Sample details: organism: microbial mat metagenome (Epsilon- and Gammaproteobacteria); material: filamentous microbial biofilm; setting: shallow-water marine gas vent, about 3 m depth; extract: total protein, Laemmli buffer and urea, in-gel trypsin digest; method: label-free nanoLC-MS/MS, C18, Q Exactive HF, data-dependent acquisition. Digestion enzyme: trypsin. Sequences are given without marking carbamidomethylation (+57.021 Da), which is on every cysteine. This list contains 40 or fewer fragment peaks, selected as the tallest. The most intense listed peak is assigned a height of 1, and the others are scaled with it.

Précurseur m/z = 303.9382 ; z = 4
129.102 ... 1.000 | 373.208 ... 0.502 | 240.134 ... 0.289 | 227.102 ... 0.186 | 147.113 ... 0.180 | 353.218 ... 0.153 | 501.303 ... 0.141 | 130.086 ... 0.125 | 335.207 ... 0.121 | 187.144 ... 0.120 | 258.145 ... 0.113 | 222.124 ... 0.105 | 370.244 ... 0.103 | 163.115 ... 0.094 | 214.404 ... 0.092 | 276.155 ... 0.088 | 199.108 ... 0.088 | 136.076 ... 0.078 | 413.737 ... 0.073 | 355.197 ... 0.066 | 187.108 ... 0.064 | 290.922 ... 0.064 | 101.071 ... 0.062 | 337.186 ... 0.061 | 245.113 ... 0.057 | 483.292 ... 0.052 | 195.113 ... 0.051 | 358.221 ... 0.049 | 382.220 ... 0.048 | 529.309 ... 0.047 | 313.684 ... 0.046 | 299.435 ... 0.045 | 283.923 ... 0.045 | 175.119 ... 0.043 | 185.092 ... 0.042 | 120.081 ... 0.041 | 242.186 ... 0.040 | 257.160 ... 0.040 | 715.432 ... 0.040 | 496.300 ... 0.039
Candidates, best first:
  QKLQTLKPEK (0.99)
Modifications: none | Elemental formula: C54H97N15O16 | Calculated monoisotopic mass: 1211.7238 Da | Error: -0.1 ppm | Share of listed intensity explained: 75% | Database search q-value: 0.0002 | Precursor neutral mass: 1211.724 Da | Residues the ladder does not order: Q1-K2, T5-L6
Interpreted peaks:
101.071,a1
120.081,b2-H2O 2+
129.102,y1-H2O
130.086,y1-NH3
147.113,y1
187.108,y3 2+
199.108,int. PE-CO
227.102,int. PE
240.134,b2-NH3
242.186,int. KL
257.160,b2
258.145,y2-H2O
276.155,y2
299.435,parent-H2O 4+
353.218,b3-NH3
355.197,y3-H2O
358.221,y6 2+
370.244,b3
373.208,y3
413.737,y7-NH3 2+
483.292,y4-H2O
501.303,y4
715.432,y6